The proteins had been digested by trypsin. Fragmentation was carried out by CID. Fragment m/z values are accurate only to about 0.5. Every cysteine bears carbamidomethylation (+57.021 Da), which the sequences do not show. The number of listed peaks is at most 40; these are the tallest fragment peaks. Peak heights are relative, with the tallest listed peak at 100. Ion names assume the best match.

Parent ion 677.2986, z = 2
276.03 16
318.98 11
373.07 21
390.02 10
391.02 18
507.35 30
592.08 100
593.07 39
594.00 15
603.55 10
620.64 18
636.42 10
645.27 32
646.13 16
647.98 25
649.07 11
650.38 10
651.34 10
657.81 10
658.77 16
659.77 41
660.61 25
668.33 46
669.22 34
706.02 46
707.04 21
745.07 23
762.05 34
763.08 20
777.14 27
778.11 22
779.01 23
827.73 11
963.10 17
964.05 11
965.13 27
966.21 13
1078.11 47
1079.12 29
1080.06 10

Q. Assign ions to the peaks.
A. 592.08 y6 | 706.02 y7 | 777.14 y8 | 963.10 y9 | 1078.11 y10 | 603.55 y11^2+ | 276.03 b2 | 391.02 b3 | 647.98 b5 | 762.05 b6 | 373.07 b3-18 | 745.07 b6-17 | 668.33 precursor-18^2+ | 593.07 y6 iso1 | 649.07 b5 iso1 | 707.04 y7 iso1 | 763.08 b6 iso1 | 964.05 y9 iso1 | 1079.12 y10 iso1

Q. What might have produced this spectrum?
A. FQDWANPGSM[Oxidation]GK
Probability: 0.99
Alternative assignments: none

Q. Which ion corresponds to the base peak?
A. m/z 592.08 represents y6, namely the last 6 residues (PGSMGK), charge 1+.

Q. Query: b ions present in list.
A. b2, b3, b5 and b6.

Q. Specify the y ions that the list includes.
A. y6, y7, y8, y9, y10 and y11.

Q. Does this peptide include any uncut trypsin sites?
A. No site was missed.